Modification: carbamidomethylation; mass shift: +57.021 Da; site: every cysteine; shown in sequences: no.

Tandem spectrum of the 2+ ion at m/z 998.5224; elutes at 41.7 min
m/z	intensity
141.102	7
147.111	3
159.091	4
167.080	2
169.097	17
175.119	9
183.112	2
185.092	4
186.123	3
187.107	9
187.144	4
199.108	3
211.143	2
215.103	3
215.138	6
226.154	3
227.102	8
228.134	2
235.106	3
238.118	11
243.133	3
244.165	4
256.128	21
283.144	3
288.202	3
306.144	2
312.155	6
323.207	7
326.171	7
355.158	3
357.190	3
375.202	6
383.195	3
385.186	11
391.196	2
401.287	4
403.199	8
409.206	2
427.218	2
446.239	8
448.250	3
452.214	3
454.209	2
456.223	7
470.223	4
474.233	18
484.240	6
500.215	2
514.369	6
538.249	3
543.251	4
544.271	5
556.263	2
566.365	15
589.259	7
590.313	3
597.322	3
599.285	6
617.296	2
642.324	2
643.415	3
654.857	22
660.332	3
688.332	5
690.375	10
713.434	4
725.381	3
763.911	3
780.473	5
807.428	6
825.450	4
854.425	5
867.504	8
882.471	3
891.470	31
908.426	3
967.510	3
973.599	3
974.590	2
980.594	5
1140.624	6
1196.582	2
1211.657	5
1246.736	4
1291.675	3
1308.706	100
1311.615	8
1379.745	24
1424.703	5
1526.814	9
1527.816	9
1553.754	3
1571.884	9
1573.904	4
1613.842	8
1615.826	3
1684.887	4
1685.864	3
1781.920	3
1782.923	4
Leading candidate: DVPASFAPACLSHEIIIR, 99%
PTMs: only the fixed ones
Formula: C89H142N24O26S
Theoretical neutral mass: 1995.0248 Da
Precursor mass error: +2.7 ppm
Explained intensity: 66%
From protein: Palmitoleoyl-protein carboxylesterase NOTUM (NOTUM, Q6P988)
Location: 377-394
Neutral mass: 1995.030 Da
Labelled peaks:
* 141.10 = int(PA-CO)
* 169.10 = int(PA)
* 175.12 = y1
* 187.11 = a2
* 215.10 = b2
* 215.14 = int(EI-CO)
* 235.11 = int(SF)
* 238.12 = int(PAS-H2O)
* 243.13 = int(EI)
* 256.13 = int(PAS)
* 288.20 = y2
* 306.14 = int(ASF)
* 312.16 = b3
* 383.20 = b4
* 401.29 = y3
* 403.20 = int(PASF)
* 452.21 = b5-H2O
* 470.22 = b5
* 474.23 = int(PASFA)
* 514.37 = y4
* 597.32 = y10-H2O++
* 599.29 = b6-H2O
* 617.30 = b6
* 643.42 = y5
* 654.86 = y11++
* 660.33 = a7
* 688.33 = b7
* 690.38 = y12++
* 763.91 = y13++
* 780.47 = y6
* 807.43 = y14++
* 867.50 = y7
* 882.47 = y16-H2O++
* 891.47 = y16++
* 980.59 = y8
* 1140.62 = y9
* 1211.66 = y10
* 1291.68 = y11-NH3
* 1308.71 = y11
* 1379.75 = y12
* 1526.81 = y13
* 1527.82 = y13 isotope
* 1613.84 = y14
* 1684.89 = y15
* 1781.92 = y16
* 1782.92 = y16 isotope

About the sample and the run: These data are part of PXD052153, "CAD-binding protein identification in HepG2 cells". Derived from Homo sapiens. Proteins were digested with trypsin. Tandem mass spectra were obtained on Q Exactive by means of HCD fragmentation.